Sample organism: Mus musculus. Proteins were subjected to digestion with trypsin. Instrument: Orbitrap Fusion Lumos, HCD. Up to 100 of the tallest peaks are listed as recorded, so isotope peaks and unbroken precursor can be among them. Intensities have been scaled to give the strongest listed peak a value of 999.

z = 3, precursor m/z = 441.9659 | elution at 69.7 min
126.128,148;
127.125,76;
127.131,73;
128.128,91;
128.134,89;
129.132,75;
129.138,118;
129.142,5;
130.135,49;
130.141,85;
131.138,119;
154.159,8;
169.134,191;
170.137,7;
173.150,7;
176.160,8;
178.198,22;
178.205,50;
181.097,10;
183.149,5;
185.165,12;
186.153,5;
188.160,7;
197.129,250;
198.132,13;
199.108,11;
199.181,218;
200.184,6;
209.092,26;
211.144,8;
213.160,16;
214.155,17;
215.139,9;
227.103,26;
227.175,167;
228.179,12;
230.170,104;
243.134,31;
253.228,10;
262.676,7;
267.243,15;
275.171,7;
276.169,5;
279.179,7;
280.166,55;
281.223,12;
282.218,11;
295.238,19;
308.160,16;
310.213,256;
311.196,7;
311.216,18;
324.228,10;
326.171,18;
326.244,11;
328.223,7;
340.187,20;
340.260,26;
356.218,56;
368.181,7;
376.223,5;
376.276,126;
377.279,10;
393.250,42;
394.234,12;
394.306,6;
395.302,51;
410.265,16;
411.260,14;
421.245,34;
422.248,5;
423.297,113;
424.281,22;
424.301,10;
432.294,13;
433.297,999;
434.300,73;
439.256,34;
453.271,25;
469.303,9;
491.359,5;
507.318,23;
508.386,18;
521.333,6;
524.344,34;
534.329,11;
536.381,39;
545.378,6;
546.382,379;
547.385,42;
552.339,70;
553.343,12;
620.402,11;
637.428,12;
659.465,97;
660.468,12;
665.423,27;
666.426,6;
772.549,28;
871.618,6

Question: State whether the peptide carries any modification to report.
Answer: Yes, the peptide carries a TMT 6/10/11-plex tag on K10.

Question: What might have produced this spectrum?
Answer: LLEPVLLLGK[TMT6plex] (confident)

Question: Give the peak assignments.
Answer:
y1+: 376.276
y2+: 433.297
y3+: 546.382
y4+: 659.465
y5+: 772.549
y6+: 871.618
b2+: 227.175
b3+: 356.218
b4+: 453.271
b5+: 552.339
b6+: 665.423
b5-H2O+: 534.329
a2+: 199.181
a3+: 328.223
a5+: 524.344
a6+: 637.428
internal PV-CO: 169.134
internal VL-CO: 185.165
internal PV: 197.129
internal EP-CO: 199.108
internal EP-H2O: 209.092
internal VL: 213.160
internal LE-CO: 215.139
internal EP: 227.103
internal LE: 243.134
internal EPV-H2O: 308.160
internal PVL: 310.213
internal EPV: 326.171
internal VLL: 326.244
internal LEP: 340.187
internal LLL: 340.260
internal PVLL: 423.297
internal LEPV: 439.256
internal PVLLL: 536.381
intact tag: 230.170
reporter: 126.128
reporter: 127.125
reporter: 127.131
reporter: 128.128
reporter: 128.134
reporter: 129.132
reporter: 129.138
reporter: 129.142
reporter: 130.135
reporter: 130.141
reporter: 131.138
internal PV-CO isotope: 170.137
internal PV isotope: 198.132
a2+ isotope: 200.184
b2+ isotope: 228.179
internal PVL isotope: 311.216
y1+ isotope: 377.279
internal PVLL isotope: 424.301
y2+ isotope: 434.300
y3+ isotope: 547.385
b5+ isotope: 553.343
y4+ isotope: 660.468
b6+ isotope: 666.426

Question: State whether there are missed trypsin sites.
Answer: Count: 0.

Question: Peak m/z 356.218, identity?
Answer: The ion b3+ gives the peak at m/z 356.218; it corresponds to the first 3 residues (LLE), charge 1+.

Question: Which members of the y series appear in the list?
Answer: y1, y2, y3, y4, y5 and y6.

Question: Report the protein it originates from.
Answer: Small ribosomal subunit protein uS9 (Rps16, P14131), residues 51 to 60.